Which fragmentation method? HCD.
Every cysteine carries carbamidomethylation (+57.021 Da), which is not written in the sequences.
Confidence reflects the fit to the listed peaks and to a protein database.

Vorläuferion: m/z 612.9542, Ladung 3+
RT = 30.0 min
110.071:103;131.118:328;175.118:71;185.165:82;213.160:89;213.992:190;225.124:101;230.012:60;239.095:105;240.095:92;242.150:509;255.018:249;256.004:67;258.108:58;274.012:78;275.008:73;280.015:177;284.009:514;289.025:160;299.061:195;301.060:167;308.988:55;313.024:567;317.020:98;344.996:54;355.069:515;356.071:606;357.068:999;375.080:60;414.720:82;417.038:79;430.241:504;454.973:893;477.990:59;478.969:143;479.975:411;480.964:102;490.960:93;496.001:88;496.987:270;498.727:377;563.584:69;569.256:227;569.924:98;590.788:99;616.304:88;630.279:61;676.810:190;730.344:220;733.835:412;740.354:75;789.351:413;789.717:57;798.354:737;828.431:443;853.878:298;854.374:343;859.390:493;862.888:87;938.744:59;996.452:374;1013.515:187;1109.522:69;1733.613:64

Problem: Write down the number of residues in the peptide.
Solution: Length: 17 residues.

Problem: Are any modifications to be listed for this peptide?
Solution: Negative.

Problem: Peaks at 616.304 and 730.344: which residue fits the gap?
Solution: The gap is 114.040, which matches asparagine (N), residue mass 114.043.

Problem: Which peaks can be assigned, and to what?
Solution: Imm-H 110.071 | y1 175.118 | b2-NH3 225.124 | b2 242.150 | y4 430.241 | y9^2+ 498.727 | y11^2+ 590.788 | y6 616.304 | y13^2+ 676.810 | y7 730.344 | y14^2+ 733.835 | y15-H2O^2+ 789.351 | y15^2+ 798.354 | y16-NH3^2+ 853.878 | y16-NH3^2+ M+1 854.374 | y8 859.390 | y9 996.452 | y10 1109.522

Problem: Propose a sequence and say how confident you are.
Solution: IQENGDALHENGEPSAR (confidence 99%)

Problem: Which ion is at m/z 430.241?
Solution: m/z 430.241 is identified as y4, representing the last 4 residues (PSAR), charge 1+.

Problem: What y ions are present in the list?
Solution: y1, y4, y6, y7, y8, y9, y10, y11, y13, y14 and y15.

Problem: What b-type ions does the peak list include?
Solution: b2.